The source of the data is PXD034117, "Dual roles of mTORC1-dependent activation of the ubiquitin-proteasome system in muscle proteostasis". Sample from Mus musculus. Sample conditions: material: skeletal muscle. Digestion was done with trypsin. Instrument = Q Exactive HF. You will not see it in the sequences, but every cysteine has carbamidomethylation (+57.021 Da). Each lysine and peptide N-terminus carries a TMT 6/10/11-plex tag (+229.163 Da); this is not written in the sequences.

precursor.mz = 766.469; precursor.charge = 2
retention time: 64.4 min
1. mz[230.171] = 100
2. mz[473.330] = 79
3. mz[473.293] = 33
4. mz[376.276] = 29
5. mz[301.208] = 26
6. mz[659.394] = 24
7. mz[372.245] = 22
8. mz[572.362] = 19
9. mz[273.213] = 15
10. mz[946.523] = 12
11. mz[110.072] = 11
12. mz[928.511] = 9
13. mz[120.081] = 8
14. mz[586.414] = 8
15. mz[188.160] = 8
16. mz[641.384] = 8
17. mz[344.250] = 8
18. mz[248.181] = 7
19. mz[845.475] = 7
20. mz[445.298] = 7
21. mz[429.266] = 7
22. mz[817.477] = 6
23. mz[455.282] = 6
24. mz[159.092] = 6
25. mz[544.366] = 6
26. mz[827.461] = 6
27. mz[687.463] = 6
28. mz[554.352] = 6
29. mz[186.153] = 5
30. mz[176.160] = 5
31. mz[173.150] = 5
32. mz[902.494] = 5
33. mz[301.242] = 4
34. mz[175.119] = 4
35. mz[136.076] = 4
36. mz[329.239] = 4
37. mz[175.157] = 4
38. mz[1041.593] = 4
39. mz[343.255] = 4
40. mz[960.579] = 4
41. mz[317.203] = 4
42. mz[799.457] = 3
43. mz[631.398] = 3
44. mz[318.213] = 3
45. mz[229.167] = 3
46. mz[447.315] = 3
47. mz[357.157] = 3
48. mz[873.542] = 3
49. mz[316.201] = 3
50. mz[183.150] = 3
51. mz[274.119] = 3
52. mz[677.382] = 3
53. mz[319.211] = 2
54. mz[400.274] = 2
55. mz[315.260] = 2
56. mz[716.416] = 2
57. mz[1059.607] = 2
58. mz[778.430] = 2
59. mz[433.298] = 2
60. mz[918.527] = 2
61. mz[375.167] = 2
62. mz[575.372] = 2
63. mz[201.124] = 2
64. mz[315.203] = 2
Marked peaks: 230.17 intact tag | 473.33 y2+ | 473.29 b3+ | 376.28 y1+ | 301.21 b1+ | 659.39 b5+ | 372.25 b2+ | 572.36 b4+ | 273.21 a1+ | 946.52 b7+ | 928.51 b7-H2O+ | 586.41 y3+ | 641.38 b5-H2O+ | 344.25 a2+ | 845.48 b6+ | 445.30 a3+ | 817.48 a6+ | 455.28 b3-H2O+ | 159.09 imm W | 544.37 a4+ | 827.46 b6-H2O+ | 687.46 y4+ | 554.35 b4-H2O+ | 1041.59 b8-H2O+ | 960.58 y6+ | 631.40 a5+ | 357.16 SWT-H2O internal | 873.54 y5+ | 274.12 SW internal | 1059.61 b8+ | 918.53 a7+ | 375.17 SWT internal | 201.12 TV internal
Best match: AATVSWTLPK
Probability correct: 0.99
Modified residues: only the fixed ones | Share of listed intensity explained: 79% | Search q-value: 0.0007 | Taxon: Mus musculus | Order not fixed by the main ion series: none